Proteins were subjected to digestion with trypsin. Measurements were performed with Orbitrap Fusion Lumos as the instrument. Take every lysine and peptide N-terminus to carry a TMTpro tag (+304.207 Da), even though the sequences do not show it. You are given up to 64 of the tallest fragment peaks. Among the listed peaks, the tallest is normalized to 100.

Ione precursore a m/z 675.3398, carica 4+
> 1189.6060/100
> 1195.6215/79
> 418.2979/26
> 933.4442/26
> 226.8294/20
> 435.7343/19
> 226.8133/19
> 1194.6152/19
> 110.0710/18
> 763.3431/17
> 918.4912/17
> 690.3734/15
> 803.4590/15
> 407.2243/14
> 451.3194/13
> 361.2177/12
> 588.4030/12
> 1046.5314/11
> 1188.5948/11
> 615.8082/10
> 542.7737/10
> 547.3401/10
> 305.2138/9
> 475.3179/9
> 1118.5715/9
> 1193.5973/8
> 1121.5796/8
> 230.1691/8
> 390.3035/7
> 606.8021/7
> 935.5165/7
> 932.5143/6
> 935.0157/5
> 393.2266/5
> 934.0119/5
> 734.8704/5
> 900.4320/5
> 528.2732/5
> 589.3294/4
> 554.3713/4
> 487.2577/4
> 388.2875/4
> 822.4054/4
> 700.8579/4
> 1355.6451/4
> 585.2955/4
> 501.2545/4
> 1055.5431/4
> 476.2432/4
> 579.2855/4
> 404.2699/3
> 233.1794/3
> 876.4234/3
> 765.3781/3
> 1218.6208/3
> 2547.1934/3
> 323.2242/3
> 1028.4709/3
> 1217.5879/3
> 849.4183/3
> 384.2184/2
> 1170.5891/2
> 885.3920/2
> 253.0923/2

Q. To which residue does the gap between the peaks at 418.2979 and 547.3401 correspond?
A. Taking the difference yields 129.0422, in agreement with glutamate (E), residue mass 129.0426.

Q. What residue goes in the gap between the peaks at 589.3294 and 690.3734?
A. Here the gap is 101.0440, a match for threonine (T) with its residue mass of 101.0477.

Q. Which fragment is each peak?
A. 361.22 [y3], 476.24 [y4], 589.33 [y5], 690.37 [y6], 803.46 [y7], 918.49 [y8], 1055.54 [y9], 528.27 [y9^2], 585.30 [y10^2], 1355.65 [y12], 734.87 [y13^2], 849.42 [y15^2], 418.30 [b1], 547.34 [b2], 407.22 [b4^2], 435.73 [b5^2], 501.25 [b6^2], 615.81 [b8^2], 700.86 [b10^2], 765.38 [b11^2], 822.41 [b12^2], 393.23 [y7-H2O^2], 542.77 [b7-H2O^2], 606.80 [b8-H2O^2], 390.30 [a1], 110.07 [imm H], 305.21 [tag ion]

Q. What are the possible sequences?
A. LEEHGMTQLGENHDITLDVSR
P(correct): 99%
Other possibilities: none in contention

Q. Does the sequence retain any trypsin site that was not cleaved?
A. Missed cleavages: none.